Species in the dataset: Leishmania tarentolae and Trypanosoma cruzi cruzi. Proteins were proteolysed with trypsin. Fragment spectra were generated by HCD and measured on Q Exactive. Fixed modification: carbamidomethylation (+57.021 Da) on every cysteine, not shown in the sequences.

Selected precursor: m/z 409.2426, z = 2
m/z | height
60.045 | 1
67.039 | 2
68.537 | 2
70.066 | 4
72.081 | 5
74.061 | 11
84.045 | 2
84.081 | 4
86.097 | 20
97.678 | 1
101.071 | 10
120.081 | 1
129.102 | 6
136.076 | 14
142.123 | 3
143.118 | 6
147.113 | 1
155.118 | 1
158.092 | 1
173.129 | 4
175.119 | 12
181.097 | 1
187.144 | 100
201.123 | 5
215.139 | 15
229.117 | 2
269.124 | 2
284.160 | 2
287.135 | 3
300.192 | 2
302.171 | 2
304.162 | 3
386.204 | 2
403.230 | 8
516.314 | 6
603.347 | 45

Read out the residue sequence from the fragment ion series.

The precursor ion at m/z 409.2426 carries charge 2+, so its neutral mass is 816.471 Da.

Here is the y series, read from the C-terminus and starting from water plus a proton (19.018):
y1 175.119: +156.101 = R
y2 304.162: +129.043 = E
y3 403.230: +99.068 = V
y4 516.314: +113.084 = L/I
y5 603.347: +87.033 = S
MH+ minus the last y ion: 214.13 = possibly L/I + T

b ladder from the N-terminus, baseline proton = 1.007:
b2 215.139: +214.132 = possibly L/I + T
b3 302.171: +87.032 = S

Combined: (214.132 Da)SLVER. These steps give only the mass of each gap. L is written for L/I.

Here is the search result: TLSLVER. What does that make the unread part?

214.132 = TL (calculated 214.132)
Its calculated mass is 816.471 Da, and the precursor gives 816.471.

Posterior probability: 98%
What each peak is: 175.119 (y1), 304.162 (y2), 403.230 (y3), 516.314 (y4), 603.347 (y5), 215.139 (b2), 302.171 (b3), 158.092 (y1-NH3), 287.135 (y2-NH3), 386.204 (y3-NH3), 284.160 (b3-H2O), 74.061 (a1), 187.144 (a2), 173.129 (int. LS-CO), 201.123 (int. LS), 229.117 (int. VE), 300.192 (int. SLV), 60.045 (imm(S)), 72.081 (imm(V)), 84.045 (imm(E-H2O)), 86.097 (imm(L/I))